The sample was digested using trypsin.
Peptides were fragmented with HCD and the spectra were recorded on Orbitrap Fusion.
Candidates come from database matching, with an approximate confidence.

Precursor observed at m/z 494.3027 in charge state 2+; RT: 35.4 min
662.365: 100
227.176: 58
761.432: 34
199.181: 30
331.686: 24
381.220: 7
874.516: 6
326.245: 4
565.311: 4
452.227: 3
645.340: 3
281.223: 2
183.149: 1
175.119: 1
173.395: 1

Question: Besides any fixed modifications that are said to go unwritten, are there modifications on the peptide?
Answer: No reportable modification.

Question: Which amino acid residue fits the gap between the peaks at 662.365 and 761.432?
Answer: The two peaks differ by 99.067; this matches valine (V), residue mass 99.068.

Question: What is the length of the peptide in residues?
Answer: Its length is 8 residues.

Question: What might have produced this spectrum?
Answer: ILVPINYR 0.99

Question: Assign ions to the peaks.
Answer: {"175.119": "y1 +R", "452.227": "y3 +NY", "565.311": "y4 +I", "662.365": "y5 +P", "331.686": "y5 2+", "761.432": "y6 +V", "381.220": "y6 2+", "874.516": "y7 +L", "227.176": "b2 +IL", "326.245": "b3 +V", "645.340": "y5-NH3", "199.181": "a2"}

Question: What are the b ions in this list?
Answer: b2 and b3.

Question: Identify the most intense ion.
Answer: The peak at m/z 662.365 is the ion y5, which here means the last 5 residues (PINYR), charge 1+.

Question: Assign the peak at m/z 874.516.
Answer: Ion: y7. m/z: 874.516. Corresponds to the last 7 residues (LVPINYR), charge 1+.

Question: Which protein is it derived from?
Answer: Long-chain-fatty-acid--CoA ligase (FEAC_01680, A0A0D8FYC7), residues 87 to 94.